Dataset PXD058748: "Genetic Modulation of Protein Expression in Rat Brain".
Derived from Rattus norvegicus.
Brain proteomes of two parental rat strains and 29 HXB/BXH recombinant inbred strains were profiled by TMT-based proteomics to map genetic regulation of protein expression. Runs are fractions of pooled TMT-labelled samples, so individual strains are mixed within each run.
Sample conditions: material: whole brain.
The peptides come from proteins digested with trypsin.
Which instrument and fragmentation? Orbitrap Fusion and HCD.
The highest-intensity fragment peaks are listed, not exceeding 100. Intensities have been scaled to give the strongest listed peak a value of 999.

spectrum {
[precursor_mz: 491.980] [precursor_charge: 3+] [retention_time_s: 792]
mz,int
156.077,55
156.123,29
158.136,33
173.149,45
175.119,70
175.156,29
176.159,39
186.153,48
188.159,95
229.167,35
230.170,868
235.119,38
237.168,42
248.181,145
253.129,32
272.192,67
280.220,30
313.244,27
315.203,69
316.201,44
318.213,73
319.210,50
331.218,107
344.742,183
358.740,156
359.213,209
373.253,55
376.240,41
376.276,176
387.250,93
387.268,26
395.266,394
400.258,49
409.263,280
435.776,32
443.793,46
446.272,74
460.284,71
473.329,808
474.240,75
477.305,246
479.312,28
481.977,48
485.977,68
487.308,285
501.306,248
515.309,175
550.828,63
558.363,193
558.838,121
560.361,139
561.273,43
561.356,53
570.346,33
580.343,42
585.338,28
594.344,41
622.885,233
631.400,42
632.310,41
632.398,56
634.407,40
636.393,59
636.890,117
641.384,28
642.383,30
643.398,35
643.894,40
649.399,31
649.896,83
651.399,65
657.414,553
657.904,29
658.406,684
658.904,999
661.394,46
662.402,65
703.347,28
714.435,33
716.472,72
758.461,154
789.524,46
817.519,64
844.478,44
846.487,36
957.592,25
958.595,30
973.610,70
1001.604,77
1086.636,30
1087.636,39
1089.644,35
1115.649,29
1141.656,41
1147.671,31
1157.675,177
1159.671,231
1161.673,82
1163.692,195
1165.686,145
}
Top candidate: [TMT6plex]-EK[TMT6plex]TPSPK[TMT6plex], very high, 99%
PTMs: a TMT 6/10/11-plex tag on the N-terminus, a TMT 6/10/11-plex tag on K2 and a TMT 6/10/11-plex tag on K7 | Theoretical neutral mass: 1472.9171 Da | Cleavages seen: 6 of 6 | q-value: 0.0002 | Neutral mass: 1472.918 Da
Ion assignments: 230.170 -> tag ion, 473.329 -> y2, 657.414 -> y4, 409.263 -> b3(2+), 501.306 -> b5(2+), 359.213 -> b1, 558.363 -> y6(2+), 376.276 -> y1, 358.740 -> b2(2+), 758.461 -> y5, 560.361 -> y3, 331.218 -> a1, 1001.604 -> b5, 716.472 -> b2, 973.610 -> a5, 485.977 -> precursor-H2O(3+), 817.519 -> b3, 400.258 -> b3-H2O(2+), 789.524 -> a3, 237.168 -> y2(2+), 643.398 -> int. K[TMT6plex]TPS